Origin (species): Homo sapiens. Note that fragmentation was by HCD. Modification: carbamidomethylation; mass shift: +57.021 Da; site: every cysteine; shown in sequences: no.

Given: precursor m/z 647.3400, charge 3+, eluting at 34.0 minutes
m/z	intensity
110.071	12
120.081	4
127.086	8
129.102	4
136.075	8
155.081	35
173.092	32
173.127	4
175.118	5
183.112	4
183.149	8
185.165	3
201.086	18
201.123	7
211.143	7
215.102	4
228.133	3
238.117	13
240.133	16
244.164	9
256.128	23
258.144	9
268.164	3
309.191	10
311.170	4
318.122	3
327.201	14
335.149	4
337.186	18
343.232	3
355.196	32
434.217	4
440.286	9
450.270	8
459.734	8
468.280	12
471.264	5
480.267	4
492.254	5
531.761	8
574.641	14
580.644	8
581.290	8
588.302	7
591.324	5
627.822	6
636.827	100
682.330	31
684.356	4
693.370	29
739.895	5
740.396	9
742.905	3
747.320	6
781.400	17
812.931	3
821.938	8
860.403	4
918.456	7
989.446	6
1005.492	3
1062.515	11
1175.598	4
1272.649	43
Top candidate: AEPGTVIPLGSHVTFVCR [99%]
PTMs: only the fixed ones
Calculated monoisotopic mass: 1938.9986 Da
Error: -0.2 ppm
Bond coverage: 15 of 17
Measured neutral mass: 1938.998 Da
Order taken from the database: A1-E2, G4-T5
Peak assignments: y1 (175.118) | y2 (335.149) | y3 (434.217) | y4 (581.290) | y5 (682.330) | y6 (781.400) | y7 (918.456) | y7^2 (459.734) | y8 (1005.492) | y9 (1062.515) | y9^2 (531.761) | y10 (1175.598) | y10^2 (588.302) | y11 (1272.649) | y11^2 (636.827) | y12^2 (693.370) | y13^2 (742.905) | y15^2 (821.938) | y16^3 (580.644) | b2 (201.086) | y2-17 (318.122) | y11-18^2 (627.822) | y15-18^2 (812.931) | a2 (173.092) | int(PG-28) (127.086) | int(PG) (155.081) | int(TV-28) (173.127) | int(TV-18) (183.112) | int(IP-28) (183.149) | int(TV) (201.123) | int(IP) (211.143) | int(PGT-18) (238.117) | int(GTV-18) (240.133) | int(PGT) (256.128) | int(GTV) (258.144) | int(PLG) (268.164) | int(PGTV) (355.196) | int(PGTVI) (468.280) | int(PLGSH) (492.254) | int(PLGSHV) (591.324) | imm(H) (110.071) | imm(F) (120.081)